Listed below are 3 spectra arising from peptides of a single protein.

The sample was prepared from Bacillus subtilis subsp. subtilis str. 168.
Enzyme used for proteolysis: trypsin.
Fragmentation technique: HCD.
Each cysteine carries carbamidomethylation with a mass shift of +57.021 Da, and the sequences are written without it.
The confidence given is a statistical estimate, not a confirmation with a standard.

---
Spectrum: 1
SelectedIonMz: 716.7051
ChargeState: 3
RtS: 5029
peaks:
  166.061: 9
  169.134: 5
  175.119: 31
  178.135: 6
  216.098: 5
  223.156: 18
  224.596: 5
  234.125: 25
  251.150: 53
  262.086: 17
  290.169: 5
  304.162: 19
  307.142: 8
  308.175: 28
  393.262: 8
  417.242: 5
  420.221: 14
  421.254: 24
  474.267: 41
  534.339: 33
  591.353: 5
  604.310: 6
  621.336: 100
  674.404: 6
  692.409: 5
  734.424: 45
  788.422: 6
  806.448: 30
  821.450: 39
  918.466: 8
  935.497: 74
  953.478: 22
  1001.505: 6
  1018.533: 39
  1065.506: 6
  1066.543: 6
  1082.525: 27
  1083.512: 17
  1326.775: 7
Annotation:
y1 +R	175.12
y2 +E	304.16
y3 +L	417.24
y4 +G	474.27
y5 +F	621.34
y6 +I	734.42
y7 +S	821.45
y8 +N	935.50
y9 +M(ox)	1082.53
b2 +LH	251.15
b3 +G	308.18
b4 +L	421.25
b5 +I	534.34
b6 +G	591.35
b7 +T	692.41
b8 +N	806.45
b9 +M(ox)	953.48
y5-NH3	604.31
y8-NH3	918.47
y9-CH4SO	1018.53
y9-NH3	1065.51
b7-H2O	674.40
a2	223.16
a4	393.26
int. TN	216.10
int. NM(ox)	262.09
Peptide: LHGLIGTNM(ox)IM(ox)NSIFGLER 99%

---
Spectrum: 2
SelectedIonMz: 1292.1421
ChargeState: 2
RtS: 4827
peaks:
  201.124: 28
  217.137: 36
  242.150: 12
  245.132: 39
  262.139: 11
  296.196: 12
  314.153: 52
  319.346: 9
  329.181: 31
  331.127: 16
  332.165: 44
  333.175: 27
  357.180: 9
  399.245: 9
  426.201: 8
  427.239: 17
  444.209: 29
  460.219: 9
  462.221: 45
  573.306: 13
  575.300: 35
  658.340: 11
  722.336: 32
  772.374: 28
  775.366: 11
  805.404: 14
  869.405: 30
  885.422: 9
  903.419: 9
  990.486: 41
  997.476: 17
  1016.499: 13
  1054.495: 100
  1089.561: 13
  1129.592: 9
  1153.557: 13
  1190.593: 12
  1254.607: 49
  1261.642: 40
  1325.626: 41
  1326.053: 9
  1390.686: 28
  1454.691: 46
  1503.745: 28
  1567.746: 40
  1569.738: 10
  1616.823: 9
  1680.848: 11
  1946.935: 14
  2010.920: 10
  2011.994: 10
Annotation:
y2 +DK	262.14
y3 +A	333.18
y4 +E	462.22
y5 +I	575.30
y6 +M(ox)	722.34
y7 +F	869.41
y8 +Q	997.48
y9 +G	1054.50
y10 +V	1153.56
y11 +T	1254.61
y12 +A	1325.63
y13 +E	1454.69
y14 +L	1567.75
y15 +L	1680.85
b2 +MI	245.13
b3 +S	332.17
b5 +LQ	573.31
b7 +SD	775.37
b8 +Q	903.42
b9 +L	1016.50
b10 +L	1129.59
y4-H2O	444.21
y6-CH4SO	658.34
y7-CH4SO	805.40
y9-CH4SO	990.49
y10-CH4SO	1089.56
y12-CH4SO	1261.64
y13-CH4SO	1390.69
b3-H2O	314.15
b4-H2O	427.24
b8-H2O	885.42
a2	217.14
int. IS	201.12
int. LQ	242.15
int. SLQ	329.18
int. QSD	331.13
Peptide: MISLQSDQLLEATVGQFM(ox)IEADK 99%

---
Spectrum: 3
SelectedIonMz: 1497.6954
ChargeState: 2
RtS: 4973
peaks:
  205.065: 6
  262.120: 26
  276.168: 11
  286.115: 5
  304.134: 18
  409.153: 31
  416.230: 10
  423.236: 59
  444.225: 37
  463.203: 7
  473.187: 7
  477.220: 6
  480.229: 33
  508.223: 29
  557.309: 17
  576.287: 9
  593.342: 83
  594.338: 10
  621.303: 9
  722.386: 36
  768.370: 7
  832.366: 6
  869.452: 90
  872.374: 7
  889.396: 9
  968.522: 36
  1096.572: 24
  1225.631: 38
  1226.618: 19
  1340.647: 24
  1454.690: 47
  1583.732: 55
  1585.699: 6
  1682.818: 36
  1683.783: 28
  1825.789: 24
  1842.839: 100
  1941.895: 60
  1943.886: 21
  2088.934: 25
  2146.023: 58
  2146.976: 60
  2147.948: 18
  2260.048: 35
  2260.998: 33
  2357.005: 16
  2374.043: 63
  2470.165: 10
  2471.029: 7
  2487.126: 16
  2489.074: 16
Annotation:
y2 +TR	276.17
y3 +F	423.24
y5 +GI	593.34
y6 +E	722.39
y7 +F	869.45
y8 +V	968.52
y9 +Q	1096.57
y10 +E	1225.63
y11 +D	1340.65
y12 +N	1454.69
y13 +E	1583.73
y14 +V	1682.82
y15 +C	1842.84
y16 +V	1941.90
y17 +F	2088.93
y18 +G	2146.02
y19 +N	2260.05
y20 +N	2374.04
y21 +I	2487.13
b3 +GFG	262.12
b4 +M(ox)	409.15
b5 +V	508.22
b6 +I	621.30
y15-NH3	1825.79
y21-NH3	2470.17
b5-CH4SO	444.23
b6-CH4SO	557.31
b8-NH3	832.37
b9-NH3	889.40
a5	480.23
int. GM(ox)	205.07
int. NNG	286.12
int. GM(ox)V	304.13
Peptide: GFGM(ox)VINNGFVCVENDEQVFEGIFTR 99%

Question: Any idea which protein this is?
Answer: Cyclic di-AMP receptor B (darB, O31698).

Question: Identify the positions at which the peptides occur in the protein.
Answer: MISLQSDQLLEATVGQFMIEADK (1-23), LHGLIGTNMIMNSIFGLER (57-75), GFGMVINNGFVCVENDEQVFEGIFTR (106-131).

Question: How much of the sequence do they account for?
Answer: They cover 68 of 147 residues (46%).